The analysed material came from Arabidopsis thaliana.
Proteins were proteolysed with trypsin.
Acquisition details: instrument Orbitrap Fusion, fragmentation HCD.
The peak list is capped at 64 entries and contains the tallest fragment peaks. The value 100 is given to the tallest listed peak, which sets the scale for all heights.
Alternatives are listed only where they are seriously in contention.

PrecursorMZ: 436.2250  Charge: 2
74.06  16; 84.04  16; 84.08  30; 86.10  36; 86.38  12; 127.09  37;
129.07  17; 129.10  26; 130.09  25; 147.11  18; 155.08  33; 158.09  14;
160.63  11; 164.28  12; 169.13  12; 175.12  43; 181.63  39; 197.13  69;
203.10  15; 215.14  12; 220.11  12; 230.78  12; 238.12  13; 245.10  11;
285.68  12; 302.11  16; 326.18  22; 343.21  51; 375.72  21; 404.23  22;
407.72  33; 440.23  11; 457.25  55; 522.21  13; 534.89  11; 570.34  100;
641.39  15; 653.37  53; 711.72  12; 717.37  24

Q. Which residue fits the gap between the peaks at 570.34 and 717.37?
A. The match is methionine (M) with oxidation: gap 147.03, residue mass 147.04.

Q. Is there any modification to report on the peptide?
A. Yes, the peptide is modified: oxidation on M3.

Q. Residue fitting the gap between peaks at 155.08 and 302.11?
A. Between the peaks lies a gap of 147.03, matching methionine (M) with oxidation, for which the residue mass is 147.04.

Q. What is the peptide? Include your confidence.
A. GPM[+15.9949]LNPAR
Estimated probability: 0.99
Other candidates: -

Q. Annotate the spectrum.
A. imm. L/I = 86.10 | a(2) = 127.09 | b(2) = 155.08 | y(1)-NH3 = 158.09 | y(1) = 175.12 | b(3)-CH4SO = 238.12 | internal-PM[+15.9949] = 245.10 | b(3) = 302.11 | y(3)-NH3 = 326.18 | y(3) = 343.21 | p-CH4SO 2+ = 404.23 | y(7) 2+ = 407.72 | y(4) = 457.25 | y(5) = 570.34 | y(6)-CH4SO = 653.37 | y(6) = 717.37

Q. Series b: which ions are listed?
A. b2 and b3.

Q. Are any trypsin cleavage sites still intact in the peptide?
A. No, none.

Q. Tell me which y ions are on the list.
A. y1, y3, y4, y5, y6 and y7.

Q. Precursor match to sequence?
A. Compared with the calculated m/z (436.2264), the error amounts to -3.1 ppm.